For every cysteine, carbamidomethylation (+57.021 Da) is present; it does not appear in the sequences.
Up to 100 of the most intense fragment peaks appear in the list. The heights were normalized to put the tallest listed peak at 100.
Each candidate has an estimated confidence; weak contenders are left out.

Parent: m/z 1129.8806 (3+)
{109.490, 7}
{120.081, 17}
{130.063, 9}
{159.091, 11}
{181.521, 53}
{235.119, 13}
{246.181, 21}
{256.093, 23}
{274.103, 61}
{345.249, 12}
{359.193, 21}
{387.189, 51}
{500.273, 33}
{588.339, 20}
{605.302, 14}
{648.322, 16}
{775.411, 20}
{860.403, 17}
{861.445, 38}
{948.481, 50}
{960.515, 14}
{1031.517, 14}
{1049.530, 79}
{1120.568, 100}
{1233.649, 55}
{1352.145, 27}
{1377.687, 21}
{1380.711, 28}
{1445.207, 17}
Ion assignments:
F immonium: 120.081
W immonium: 159.091
internal-PH: 235.119
y2: 246.181
b3-H2O: 256.093
b3: 274.103
y3: 345.249
a4: 359.193
b4: 387.189
b5: 500.273
y5: 588.339
internal-PHLQE: 605.302
y7: 861.445
y8: 948.481
y9-H2O: 1031.517
y9: 1049.530
y10: 1120.568
y11: 1233.649
b13: 1377.687
y12: 1380.711
Assignment: ASDLIADPHLQESWGGDSQFLATSSWNEVVK - 0.90
Modifications: none
Formula: C150H223N39O51
Error: +4.3 ppm
Backbone bonds with an ion: 13 of 30
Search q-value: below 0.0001

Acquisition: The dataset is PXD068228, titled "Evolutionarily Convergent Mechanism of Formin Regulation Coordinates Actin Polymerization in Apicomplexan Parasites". Biological source: Toxoplasma gondii ME49. Digest: trypsin. Acquisition was done on Orbitrap Eclipse.